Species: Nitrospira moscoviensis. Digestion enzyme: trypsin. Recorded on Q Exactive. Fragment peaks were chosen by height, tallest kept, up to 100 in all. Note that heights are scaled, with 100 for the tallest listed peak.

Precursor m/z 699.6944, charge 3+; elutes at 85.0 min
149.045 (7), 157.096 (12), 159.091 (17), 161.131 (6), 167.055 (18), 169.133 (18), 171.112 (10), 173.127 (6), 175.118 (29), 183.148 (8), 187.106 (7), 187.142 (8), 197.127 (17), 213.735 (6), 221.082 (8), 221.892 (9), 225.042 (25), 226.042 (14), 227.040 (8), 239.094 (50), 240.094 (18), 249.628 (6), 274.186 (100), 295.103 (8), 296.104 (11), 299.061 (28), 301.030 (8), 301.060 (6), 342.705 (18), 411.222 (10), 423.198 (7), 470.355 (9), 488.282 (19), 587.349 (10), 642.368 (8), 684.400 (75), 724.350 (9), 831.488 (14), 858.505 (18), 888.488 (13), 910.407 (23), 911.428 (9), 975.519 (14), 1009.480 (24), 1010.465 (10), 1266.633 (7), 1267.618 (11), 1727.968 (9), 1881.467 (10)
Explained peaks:
175.118  y1
274.186  y2
488.282  y4
587.349  y5
684.400  y6
342.705  y6²⁺
888.488  y8
975.519  y9
157.096  b2
724.350  b7
910.407  b9
1009.480  b10
1266.633  b13
169.133  internal PV-CO
197.127  internal PV
411.222  internal PVVD
423.198  internal HEGV
Top candidate: GVVEAMHEGVLSGFPVVDVR [almost certain, 99%]
PTMs: none; Molecular formula: C93H149N25O28S; Calculated mass: 2096.0725 Da; Matched intensity: 51%; Bond coverage: 12 of 19; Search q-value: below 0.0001; Organism: Nitrospira moscoviensis; Residues the ladder does not order: G1-V2, V3-H7, E8-G9, V17-D18